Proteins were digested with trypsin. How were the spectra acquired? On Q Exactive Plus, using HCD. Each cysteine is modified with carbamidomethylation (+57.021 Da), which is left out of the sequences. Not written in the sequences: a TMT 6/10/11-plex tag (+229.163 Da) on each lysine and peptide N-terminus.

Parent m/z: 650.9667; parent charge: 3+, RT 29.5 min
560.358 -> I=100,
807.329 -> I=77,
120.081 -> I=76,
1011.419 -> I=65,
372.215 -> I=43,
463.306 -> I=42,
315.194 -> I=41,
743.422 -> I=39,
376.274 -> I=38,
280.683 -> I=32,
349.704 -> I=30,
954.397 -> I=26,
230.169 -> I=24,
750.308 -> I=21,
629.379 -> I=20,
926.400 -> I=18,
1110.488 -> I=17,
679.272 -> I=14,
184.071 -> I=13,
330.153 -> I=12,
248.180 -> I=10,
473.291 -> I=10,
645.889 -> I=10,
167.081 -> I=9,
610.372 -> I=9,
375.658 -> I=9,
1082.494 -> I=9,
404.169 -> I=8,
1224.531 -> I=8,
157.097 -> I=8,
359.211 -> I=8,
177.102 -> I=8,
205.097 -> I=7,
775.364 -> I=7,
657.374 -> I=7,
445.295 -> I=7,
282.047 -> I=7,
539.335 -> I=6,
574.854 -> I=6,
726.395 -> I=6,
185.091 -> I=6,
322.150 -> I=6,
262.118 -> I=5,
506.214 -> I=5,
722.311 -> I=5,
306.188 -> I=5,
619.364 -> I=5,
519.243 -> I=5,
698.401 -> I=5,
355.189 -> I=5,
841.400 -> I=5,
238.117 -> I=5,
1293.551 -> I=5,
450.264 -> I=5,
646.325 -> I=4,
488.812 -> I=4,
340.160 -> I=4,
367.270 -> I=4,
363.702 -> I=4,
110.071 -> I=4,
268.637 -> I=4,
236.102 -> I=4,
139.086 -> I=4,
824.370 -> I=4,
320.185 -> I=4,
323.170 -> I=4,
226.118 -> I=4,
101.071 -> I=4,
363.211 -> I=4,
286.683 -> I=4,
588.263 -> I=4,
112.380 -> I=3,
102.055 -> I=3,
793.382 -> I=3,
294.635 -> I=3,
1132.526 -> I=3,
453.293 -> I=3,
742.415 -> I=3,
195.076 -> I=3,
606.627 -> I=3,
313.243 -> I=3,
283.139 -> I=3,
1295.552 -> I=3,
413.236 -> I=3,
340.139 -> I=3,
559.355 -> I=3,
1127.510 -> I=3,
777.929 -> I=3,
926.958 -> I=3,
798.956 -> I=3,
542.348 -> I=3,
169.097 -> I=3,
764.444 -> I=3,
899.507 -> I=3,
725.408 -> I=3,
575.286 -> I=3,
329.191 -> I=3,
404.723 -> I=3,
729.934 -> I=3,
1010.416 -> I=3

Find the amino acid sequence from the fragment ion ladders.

Converting the precursor at m/z 650.9667 (3+) to neutral mass gives 1949.878 Da.

Reading the y ions from the C-terminus, with water plus a proton (19.018) as the start:
y1 376.274: +357.256 = K(+229.16)
y2 463.306: +87.032 = S
y3 560.358: +97.052 = P
y(n) 841.400: +281.042 = residues left unassigned
Difference between MH+ and the last y ion: 1109.49 = residues left unassigned

b ladder (N-terminus first), start = proton (1.007):
b1 359.211: +358.204 = E with the terminal +229.16
b2 519.243: +160.032 = C(+57.02)
b3 679.272: +160.029 = C(+57.02)
b4 750.308: +71.036 = A
b5 807.329: +57.021 = G
b6 954.397: +147.068 = F
b7 1011.419: +57.022 = G
b8 1110.488: +99.069 = V
b9 1224.531: +114.043 = N

Joining the ladders at b 1224.531 and y 560.358: 167.00 = S(+79.97)

Matched peptide: ECCAGFGVNS(ph)PSK. Calculated mass: 1949.878 Da.

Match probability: 99%
Peak assignments: 102.055 Imm-E; 120.081 Imm-F; 157.097 int GV; 167.081 int PS-18; 177.102 int GF-28; 185.091 int PS; 205.097 int GF; 230.169 tag ion; 262.118 int GFG; 280.683 y3^2; 282.047 int NS(ph); 315.194 y4-98^2; 359.211 b1; 372.215 y5-98^2; 376.274 y1; 445.295 y2-18; 450.264 y7-98^2; 463.306 y2; 519.243 b2; 542.348 y3-18; 560.358 y3; 629.379 y4-98; 679.272 b3; 722.311 a4; 743.422 y5-98; 750.308 b4; 807.329 b5; 824.370 y5-17; 841.400 y5; 899.507 y7-98; 926.400 a6; 954.397 b6; 1011.419 b7; 1082.494 a8; 1110.488 b8; 1224.531 b9; 1293.551 b10-98